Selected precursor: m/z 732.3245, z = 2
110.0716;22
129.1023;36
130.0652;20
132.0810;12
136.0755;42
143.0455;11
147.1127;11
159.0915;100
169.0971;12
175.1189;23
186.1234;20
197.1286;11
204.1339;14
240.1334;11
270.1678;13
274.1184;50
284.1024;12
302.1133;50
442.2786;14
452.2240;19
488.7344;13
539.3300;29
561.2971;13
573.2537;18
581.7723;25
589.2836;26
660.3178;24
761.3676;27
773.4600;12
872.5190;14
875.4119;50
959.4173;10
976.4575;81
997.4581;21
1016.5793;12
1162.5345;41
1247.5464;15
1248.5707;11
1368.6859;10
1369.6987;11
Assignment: DWWTNTAHYNR
Certainty: almost certain, 99%
Mods: none
Chemical formula: C66H86N20O19
Backbone bonds with an ion: 8 of 10
Residues the ladder does not order: D1-W2, Y9-N10
Assignments: 110.0716 [H immonium] | 136.0755 [Y immonium] | 159.0915 [W immonium] | 175.1189 [y1] | 274.1184 [a2] | 284.1024 [b2-H2O] | 302.1133 [b2] | 452.2240 [y3] | 488.7344 [y8 2+] | 573.2537 [y9-NH3 2+] | 581.7723 [y9 2+] | 589.2836 [y4] | 660.3178 [y5] | 761.3676 [y6] | 875.4119 [y7] | 976.4575 [y8] | 1162.5345 [y9]

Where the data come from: Organism(s): Homo sapiens. Recorded for this sample: run type: fraction series; strain: MHCC97H; material: cells; health: hepatocellular carcinoma; method: Q Exactive, data-dependent LC-MS/MS; fraction: fraction 8. Ions fragmented via HCD.